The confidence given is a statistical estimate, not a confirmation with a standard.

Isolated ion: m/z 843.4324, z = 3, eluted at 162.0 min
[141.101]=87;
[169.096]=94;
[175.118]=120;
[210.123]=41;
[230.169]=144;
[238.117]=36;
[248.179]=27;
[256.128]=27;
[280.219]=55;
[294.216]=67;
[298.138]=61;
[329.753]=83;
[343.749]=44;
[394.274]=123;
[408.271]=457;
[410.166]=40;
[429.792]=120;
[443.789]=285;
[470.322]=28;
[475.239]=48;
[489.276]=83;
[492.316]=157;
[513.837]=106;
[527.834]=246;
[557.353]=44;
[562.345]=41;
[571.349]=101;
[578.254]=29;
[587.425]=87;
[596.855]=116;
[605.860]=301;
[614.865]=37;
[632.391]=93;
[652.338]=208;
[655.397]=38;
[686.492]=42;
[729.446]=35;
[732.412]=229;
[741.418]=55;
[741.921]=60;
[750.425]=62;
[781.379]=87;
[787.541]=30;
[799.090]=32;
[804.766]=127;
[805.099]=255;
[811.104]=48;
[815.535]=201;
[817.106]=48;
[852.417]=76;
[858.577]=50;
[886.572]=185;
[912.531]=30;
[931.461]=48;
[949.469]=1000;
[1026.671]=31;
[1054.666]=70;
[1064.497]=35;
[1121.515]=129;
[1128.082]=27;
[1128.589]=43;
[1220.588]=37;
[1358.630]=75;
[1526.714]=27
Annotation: [(175.12, "y1"), (489.28, "y5"), (652.34, "y6"), (781.38, "y7"), (852.42, "y8"), (949.47, "y9"), (475.24, "y9++"), (1064.50, "y10"), (1121.52, "y11"), (1220.59, "y12"), (587.43, "b1"), (294.22, "b1++"), (686.49, "b2"), (343.75, "b2++"), (815.54, "b3"), (408.27, "b3++"), (886.57, "b4"), (443.79, "b4++"), (492.32, "b5++"), (1054.67, "b6"), (527.83, "b6++"), (571.35, "b7++"), (931.46, "y9-H2O"), (562.35, "b7-H2O++"), (605.86, "b8-H3PO4++"), (655.40, "b9-H3PO4++"), (741.42, "b11-H3PO4++"), (1128.59, "b19-H3PO4++"), (787.54, "a3"), (858.58, "a4"), (1026.67, "a6"), (141.10, "internal AP-CO"), (169.10, "internal AP"), (238.12, "internal PAS-H2O"), (256.13, "internal PAS"), (298.14, "internal EAP"), (230.17, "whole tag"), (741.92, "b11-H3PO4++ M+1")]
Assignment: (tmt)-K(tmt)VEAPASS(ph)VGDPAEYGTGVR 55%; alternatively (tmt)-K(tmt)VEAPAS(ph)SVGDPAEYGTGVR 45%
The peaks do not settle the modification site.
Taxon: Chlamydomonas reinhardtii

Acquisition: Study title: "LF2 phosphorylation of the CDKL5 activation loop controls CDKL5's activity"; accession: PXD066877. Species sampled: Chlamydomonas reinhardtii. The protease used was trypsin. The peptide ions were fragmented by HCD.